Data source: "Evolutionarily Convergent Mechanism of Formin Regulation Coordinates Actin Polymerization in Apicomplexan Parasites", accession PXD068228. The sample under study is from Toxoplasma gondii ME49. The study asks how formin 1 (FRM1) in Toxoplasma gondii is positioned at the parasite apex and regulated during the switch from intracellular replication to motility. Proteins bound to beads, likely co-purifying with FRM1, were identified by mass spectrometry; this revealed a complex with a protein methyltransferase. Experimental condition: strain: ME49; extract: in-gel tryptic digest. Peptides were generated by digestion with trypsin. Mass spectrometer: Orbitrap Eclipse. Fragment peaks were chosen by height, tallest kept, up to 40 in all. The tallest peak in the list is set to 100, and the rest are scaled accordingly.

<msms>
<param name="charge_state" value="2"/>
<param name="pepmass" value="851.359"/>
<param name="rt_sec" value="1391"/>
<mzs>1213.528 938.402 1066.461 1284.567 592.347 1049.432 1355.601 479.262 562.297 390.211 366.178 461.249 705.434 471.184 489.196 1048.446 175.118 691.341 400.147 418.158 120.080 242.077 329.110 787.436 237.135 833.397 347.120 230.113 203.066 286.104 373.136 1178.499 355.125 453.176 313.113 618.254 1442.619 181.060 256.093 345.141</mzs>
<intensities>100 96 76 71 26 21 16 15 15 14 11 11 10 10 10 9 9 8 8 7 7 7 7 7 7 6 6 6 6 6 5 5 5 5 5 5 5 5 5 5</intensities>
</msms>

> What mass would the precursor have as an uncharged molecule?
Multiplying (m/z − 1.00728) by 2 gives a neutral mass of 1700.703 Da.

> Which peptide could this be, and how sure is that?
{"GSDSAAFQSC[+57.0215]ETAGGTR": "99%"}

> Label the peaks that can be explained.
120.08 (imm(F)), 175.12 (y1), 203.07 (internal SD), 230.11 (internal SAA), 242.08 (b3-H2O), 329.11 (b4-H2O), 345.14 (internal DSAA), 347.12 (b4), 390.21 (y4), 400.15 (b5-H2O), 418.16 (b5), 461.25 (y5), 471.18 (b6-H2O), 489.20 (b6), 562.30 (y6), 618.25 (b7-H2O), 691.34 (y7), 938.40 (y9), 1048.45 (y10-H2O), 1049.43 (y10-NH3), 1066.46 (y10), 1213.53 (y11), 1284.57 (y12), 1355.60 (y13)

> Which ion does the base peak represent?
The peak at m/z 1213.528 is y11: the last 11 residues (FQSCETAGGTR), charge 1+.

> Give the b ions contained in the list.
b4, b5 and b6.

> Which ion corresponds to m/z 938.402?
m/z 938.402 represents y9, namely the last 9 residues (SCETAGGTR), charge 1+.